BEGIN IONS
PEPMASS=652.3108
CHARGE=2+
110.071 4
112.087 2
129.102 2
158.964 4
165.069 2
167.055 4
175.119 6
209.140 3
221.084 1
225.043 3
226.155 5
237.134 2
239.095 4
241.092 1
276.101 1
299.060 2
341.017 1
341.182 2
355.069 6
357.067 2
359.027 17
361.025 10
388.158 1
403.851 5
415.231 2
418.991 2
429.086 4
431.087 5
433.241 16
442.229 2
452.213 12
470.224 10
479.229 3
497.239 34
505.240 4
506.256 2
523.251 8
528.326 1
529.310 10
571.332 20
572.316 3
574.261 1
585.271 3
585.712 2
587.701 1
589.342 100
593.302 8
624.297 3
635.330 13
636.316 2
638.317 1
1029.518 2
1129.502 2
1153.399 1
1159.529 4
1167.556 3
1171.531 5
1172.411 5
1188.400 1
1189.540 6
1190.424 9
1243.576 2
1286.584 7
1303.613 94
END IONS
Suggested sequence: unidentified
Observed mass: 1302.607 Da

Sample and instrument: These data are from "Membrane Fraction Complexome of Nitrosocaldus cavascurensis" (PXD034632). The sample was prepared from Candidatus Nitrosocaldus cavascurensis. The peptides result from digestion with trypsin. Data were collected on Q Exactive HF. Note that fragments of known charge are reported as if singly charged.